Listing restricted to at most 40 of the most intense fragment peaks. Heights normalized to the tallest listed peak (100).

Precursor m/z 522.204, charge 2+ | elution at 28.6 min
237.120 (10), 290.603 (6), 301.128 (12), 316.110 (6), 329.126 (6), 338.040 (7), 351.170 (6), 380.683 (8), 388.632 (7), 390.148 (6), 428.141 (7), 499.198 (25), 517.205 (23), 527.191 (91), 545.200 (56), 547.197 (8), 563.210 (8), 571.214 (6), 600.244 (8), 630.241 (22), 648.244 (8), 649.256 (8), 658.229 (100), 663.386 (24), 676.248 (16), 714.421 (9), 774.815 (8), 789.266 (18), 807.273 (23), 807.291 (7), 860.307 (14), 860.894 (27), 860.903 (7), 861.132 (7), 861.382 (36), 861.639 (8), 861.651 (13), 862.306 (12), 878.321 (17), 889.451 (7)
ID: EDYHMMAF (prob. 98%)
Elemental formula: C46H62N10O14S2; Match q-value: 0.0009; Order taken from the database: E1-H4
Peak labels:
y2	237.120
internal YH	301.128
y4	499.198
a4	517.205
b4-H2O	527.191
b4	545.200
internal DYHM	547.197
internal YHMM	563.210
a5	648.244
b5-H2O	658.229
b5	676.248
b6-H2O	789.266
b6	807.273
b7-H2O	860.307
b7	878.321

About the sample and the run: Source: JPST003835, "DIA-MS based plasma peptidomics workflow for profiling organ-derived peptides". The origin of the sample is Mus musculus. Conditions of this sample: material: plasma; extract: endogenous peptide extract. Enzyme field: none; sample not digested. Note that the instrument was timsTOF HT.